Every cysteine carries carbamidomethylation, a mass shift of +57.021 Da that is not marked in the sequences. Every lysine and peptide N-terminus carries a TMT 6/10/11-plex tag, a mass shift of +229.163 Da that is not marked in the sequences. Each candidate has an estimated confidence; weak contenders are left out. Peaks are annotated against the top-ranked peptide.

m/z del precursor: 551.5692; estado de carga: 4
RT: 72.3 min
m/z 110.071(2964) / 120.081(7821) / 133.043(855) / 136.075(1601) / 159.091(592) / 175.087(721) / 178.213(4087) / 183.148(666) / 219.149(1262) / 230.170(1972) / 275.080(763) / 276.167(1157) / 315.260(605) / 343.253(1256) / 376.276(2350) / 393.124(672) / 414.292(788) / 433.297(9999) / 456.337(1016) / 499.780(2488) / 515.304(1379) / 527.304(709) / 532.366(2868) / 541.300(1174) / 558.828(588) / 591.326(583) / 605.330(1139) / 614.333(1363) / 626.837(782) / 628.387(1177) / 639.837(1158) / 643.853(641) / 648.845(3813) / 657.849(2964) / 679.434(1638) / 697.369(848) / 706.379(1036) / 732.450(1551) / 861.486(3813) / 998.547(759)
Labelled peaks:
immonium H 110.071
immonium F 120.081
cleaved tag 230.170
a1 315.260
b1 343.253
y1 376.276
y2 433.297
b2 456.337
b6^2+ 499.780
y3 532.366
b7-H2O^2+ 541.300
b8-H2O^2+ 605.330
b8^2+ 614.333
b9-H2O^2+ 648.845
b9^2+ 657.849
y4 679.434
b10-H2O^2+ 697.369
b10^2+ 706.379
b4 732.450
b5 861.486
b6 998.547
Candidates, best first:
1. IIFEEHTQSPIFVGK [50%]
2. IIFEEHTQSPLFVGK [50%]
The I/L forms fit the peaks equally well.

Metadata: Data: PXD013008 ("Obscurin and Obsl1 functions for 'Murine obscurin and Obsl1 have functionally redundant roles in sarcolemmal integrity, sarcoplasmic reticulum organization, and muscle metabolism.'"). Origin (species): Mus musculus. Sample conditions: run type: fraction series; material: tibialis anterior muscle. The digest was prepared with trypsin. Spectra were recorded on LTQ Orbitrap Elite using HCD fragmentation.